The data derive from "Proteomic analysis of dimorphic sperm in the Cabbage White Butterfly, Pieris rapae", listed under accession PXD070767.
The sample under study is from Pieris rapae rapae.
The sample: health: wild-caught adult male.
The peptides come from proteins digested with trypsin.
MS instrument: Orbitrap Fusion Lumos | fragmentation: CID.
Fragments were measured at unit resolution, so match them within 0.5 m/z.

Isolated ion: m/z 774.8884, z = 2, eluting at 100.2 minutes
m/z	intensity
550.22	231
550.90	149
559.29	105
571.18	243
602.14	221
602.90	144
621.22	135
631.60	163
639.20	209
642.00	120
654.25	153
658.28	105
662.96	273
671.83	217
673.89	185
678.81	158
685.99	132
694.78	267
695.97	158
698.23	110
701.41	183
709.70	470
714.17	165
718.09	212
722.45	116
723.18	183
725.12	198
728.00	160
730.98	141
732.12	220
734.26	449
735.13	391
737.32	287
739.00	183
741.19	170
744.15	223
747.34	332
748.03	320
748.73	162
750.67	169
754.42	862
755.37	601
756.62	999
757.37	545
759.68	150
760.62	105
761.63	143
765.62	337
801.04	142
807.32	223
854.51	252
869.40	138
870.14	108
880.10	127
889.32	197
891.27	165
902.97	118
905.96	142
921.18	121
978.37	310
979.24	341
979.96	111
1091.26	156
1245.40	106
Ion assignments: y4 = 550.22, y7 +DLL = 891.27, y8 +S = 978.37, y9 +L = 1091.26, b5 = 571.18, b6 +S = 658.28, b11 = 1245.40, precursor-H2O^2+ = 765.62
Peptide: ASLWLSDLLMDER
Conf.: 99%
Mods: none | Elemental formula: C68H109N17O22S | Precursor error: -2.0 ppm | Bond coverage: 5 of 12 | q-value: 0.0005 | From protein: Adenylosuccinate lyase (PIBRA_LOCUS148, A0A9P0WT60) | Precursor neutral mass: 1547.762 Da | Residues the ladder does not order: A1-W4, D7-L9, M10-D11, E12-R13